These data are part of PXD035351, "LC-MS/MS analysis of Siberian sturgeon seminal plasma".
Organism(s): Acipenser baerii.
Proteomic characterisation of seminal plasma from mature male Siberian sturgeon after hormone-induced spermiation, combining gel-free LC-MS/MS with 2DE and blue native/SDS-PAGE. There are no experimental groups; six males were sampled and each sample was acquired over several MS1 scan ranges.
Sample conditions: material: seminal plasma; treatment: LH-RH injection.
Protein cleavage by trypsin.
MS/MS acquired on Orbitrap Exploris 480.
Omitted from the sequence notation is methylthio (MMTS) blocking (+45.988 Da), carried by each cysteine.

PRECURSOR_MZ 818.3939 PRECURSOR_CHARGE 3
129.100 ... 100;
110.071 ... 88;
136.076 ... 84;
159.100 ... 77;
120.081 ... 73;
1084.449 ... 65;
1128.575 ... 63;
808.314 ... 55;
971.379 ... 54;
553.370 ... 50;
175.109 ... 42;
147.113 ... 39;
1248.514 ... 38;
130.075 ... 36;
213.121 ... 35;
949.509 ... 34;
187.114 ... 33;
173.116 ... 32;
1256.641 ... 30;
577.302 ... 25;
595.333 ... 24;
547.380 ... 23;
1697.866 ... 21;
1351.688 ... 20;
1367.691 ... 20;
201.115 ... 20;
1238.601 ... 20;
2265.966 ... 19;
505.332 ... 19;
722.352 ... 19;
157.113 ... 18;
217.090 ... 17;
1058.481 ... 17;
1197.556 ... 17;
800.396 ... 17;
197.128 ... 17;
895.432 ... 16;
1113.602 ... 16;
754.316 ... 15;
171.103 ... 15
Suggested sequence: KGGDSSEM[+15.9949]YLIQPDSFFKPYK
Certainty: highly likely, 90%
Monoisotopic mass: 2452.1621 Da
Bonds covered: 5 of 20
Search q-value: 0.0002
Protein: Fibrinogen beta chain (EOD39_15608, A0A444UCL7)
Location: 239-259
Stretches of unproven order: K1-M8, P13-Y20
Fragment ions:
120.081 immonium F
136.076 immonium Y
147.113 y1
722.352 internal PDSFFK
808.314 b8
971.379 b9
1128.575 y9
1197.556 b11
1256.641 y10